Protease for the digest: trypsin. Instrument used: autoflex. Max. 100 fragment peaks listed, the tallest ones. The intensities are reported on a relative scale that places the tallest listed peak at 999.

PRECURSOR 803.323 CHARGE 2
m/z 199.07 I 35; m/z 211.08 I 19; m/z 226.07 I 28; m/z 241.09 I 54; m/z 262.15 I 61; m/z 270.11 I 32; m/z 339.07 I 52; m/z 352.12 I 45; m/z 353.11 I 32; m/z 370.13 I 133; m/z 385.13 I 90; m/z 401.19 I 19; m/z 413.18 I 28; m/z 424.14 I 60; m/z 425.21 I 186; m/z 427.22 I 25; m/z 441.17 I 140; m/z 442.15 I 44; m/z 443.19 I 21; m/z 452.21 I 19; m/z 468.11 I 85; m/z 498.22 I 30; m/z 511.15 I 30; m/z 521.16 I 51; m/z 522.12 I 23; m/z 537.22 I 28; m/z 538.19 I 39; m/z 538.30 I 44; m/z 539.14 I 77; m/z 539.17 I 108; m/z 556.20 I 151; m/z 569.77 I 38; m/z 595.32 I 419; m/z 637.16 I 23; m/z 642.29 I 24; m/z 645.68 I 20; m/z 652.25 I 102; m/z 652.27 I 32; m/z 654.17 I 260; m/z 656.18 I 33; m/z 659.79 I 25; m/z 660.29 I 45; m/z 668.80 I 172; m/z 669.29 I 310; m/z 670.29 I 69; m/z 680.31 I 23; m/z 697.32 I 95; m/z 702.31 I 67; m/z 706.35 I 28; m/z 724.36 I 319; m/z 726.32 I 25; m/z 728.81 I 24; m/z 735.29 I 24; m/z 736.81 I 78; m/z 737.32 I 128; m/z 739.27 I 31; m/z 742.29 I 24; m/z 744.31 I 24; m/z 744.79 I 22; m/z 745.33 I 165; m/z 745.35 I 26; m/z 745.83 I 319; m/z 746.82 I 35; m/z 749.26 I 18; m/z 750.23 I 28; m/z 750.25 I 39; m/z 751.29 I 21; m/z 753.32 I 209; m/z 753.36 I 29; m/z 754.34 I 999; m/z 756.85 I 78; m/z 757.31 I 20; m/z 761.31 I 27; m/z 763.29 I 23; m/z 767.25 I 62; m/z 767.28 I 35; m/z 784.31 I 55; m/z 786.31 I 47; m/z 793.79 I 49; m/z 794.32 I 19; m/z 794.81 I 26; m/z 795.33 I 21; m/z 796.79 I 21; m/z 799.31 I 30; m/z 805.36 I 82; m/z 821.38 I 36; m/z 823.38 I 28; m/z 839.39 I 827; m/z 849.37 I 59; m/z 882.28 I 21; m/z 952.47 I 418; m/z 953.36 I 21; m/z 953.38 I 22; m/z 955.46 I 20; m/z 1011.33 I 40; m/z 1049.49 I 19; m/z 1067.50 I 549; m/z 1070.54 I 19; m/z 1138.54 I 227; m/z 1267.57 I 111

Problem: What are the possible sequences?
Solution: NGS(+79.97)EADIDEGLYSR
Posterior probability: 0.99

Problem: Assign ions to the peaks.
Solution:
241.09 b3-H3PO4
262.15 y2
339.07 b3
370.13 b4-H3PO4
425.21 y3
441.17 b5-H3PO4
468.11 b4
511.15 a5
522.12 b5-NH3
538.30 y4
539.14 b5
556.20 b6-H3PO4
569.77 y10++
595.32 y5
637.16 b6-NH3
654.17 b6
668.80 y12-H3PO4++
669.29 b7-H3PO4
697.32 y13-H3PO4++
706.35 y6-H2O
724.36 y6
739.27 a7
749.26 b7-H2O
750.23 b7-NH3
754.34 precursor-H3PO4++
767.25 b7
784.31 b8-H3PO4
794.32 precursor-H2O++
794.81 precursor-NH3++
821.38 y7-H2O
839.39 y7
882.28 b8
952.47 y8
1011.33 b9
1049.49 y9-H2O
1067.50 y9
1138.54 y10
1267.57 y11

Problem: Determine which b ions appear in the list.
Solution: b3, b4, b5, b6, b7, b8 and b9.

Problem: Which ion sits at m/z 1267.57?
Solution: The m/z 1267.57 peak is y11, meaning the last 11 residues (EADIDEGLYSR), charge 1+.